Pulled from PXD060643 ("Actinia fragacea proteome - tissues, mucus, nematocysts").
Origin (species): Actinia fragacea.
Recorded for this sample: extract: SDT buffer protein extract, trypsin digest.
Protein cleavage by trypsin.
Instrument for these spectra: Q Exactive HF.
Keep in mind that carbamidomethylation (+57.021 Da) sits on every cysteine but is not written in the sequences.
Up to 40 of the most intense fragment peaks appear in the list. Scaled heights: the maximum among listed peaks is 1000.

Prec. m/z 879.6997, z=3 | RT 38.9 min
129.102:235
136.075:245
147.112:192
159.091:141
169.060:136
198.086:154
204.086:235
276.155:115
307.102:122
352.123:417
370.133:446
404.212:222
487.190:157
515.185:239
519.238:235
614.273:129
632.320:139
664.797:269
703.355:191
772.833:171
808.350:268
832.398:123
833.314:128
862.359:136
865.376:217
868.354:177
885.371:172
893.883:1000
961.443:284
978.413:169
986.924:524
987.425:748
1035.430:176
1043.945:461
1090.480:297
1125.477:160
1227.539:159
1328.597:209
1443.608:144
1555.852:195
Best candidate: EGGGSYNWGNATDTHEEEALDQEK - secure
Theoretical neutral mass: 2636.0899 Da; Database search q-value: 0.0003; Source protein: Plasminogen activator inhibitor 1 RNA-binding protein-like isoform X1 (LOC116301688, A0A6P8IIE3); Location: 206-229; Measured neutral mass: 2636.077 Da
Fragment matches: 129.10 -> y1-H2O | 136.08 -> immonium Y | 147.11 -> y1 | 159.09 -> immonium W | 169.06 -> b2-H2O | 276.16 -> y2 | 370.13 -> b5-H2O | 404.21 -> y3 | 519.24 -> y4 | 614.27 -> y10(2+) | 632.32 -> y5 | 664.80 -> y11(2+) | 703.36 -> y6 | 772.83 -> y13(2+) | 808.35 -> y14(2+) | 832.40 -> y7 | 833.31 -> b8-H2O | 865.38 -> y15(2+) | 885.37 -> y16-NH3(2+) | 893.88 -> y16(2+) | 961.44 -> y8 | 978.41 -> y17-NH3(2+) | 986.92 -> y17(2+) | 987.43 -> y17(2+) isotope | 1035.43 -> y18-NH3(2+) | 1043.95 -> y18(2+) | 1090.48 -> y9 | 1125.48 -> y19(2+) | 1227.54 -> y10 | 1328.60 -> y11 | 1443.61 -> y12